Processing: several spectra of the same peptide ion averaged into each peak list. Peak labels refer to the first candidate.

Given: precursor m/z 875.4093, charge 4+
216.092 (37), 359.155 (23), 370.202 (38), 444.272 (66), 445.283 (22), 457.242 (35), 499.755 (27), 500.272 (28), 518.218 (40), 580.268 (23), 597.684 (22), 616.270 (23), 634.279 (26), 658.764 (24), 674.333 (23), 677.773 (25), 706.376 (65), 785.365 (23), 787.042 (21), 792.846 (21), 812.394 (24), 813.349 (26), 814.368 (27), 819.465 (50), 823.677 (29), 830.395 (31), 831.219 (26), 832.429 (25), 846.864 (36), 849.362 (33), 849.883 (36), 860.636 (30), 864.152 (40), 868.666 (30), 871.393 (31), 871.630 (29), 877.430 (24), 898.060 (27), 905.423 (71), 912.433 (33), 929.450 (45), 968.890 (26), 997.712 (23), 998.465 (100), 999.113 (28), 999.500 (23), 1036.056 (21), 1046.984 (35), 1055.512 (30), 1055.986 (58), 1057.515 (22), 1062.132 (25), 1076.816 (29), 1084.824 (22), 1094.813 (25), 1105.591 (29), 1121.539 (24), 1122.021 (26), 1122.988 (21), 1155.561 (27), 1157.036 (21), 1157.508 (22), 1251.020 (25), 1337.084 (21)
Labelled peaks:
mz,ion
370.202,b4
444.272,y4
445.283,y4 13C
499.755,y9++
500.272,WLLS internal
812.394,b9-H2O
813.349,b9-NH3
814.368,y21+++
830.395,b9
905.423,y16++
912.433,b10-NH3
929.450,b10
998.465,y17++
1046.984,y18-NH3++
1055.512,y18++
1251.020,b23++
ID: AAINTSNTGVEEAMNWLLSHMDDPDINDPISK
Probability: 90%
Other candidates: -
PTMs: none | Share of listed intensity explained: 31% | Stretches of unproven order: A1-N4, T5-G9, E12-M14, L17-D23, P24-D28, P29-K32

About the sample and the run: In terms of species, the sample is from Zea mays. Fragmentation: CID.